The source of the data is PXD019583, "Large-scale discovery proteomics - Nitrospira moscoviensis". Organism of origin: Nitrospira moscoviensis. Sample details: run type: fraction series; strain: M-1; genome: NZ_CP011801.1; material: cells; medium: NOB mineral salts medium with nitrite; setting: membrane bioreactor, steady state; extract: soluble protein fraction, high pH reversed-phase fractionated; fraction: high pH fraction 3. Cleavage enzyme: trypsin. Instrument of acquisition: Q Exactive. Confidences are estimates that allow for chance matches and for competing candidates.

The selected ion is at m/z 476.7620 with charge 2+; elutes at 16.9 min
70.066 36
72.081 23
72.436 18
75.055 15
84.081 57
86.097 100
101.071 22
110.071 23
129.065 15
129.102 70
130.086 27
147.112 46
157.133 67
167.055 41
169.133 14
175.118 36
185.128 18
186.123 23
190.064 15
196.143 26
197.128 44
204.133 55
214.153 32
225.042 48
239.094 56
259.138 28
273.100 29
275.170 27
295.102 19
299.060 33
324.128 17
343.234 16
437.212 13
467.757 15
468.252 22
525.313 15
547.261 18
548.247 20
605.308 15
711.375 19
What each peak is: L/I immonium 86.097; y1-H2O 129.102; K-NH3 immonium 84.081; y2 204.133; y1 147.112; a2 214.153; y1-NH3 130.086; y3 275.170; H immonium 110.071; y2-H2O 186.123; a1 101.071; p-NH3(2+) 468.252; b5-NH3 548.247; y7 711.375; b5-H2O 547.261; internal ADH 324.128; y5 525.313; p-H2O(2+) 467.757; internal IADH 437.212
Candidate: QIADHLAGK
How sure: 99%
Matched intensity: 51%
Bonds covered: 5 of 8
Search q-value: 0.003
Protein's organism: Nitrospira moscoviensis
Neutral mass: 951.509 Da
Termini: one end was not made by the enzyme
Order not fixed by the main ion series: Q1-I2, A3-D4, H5-L6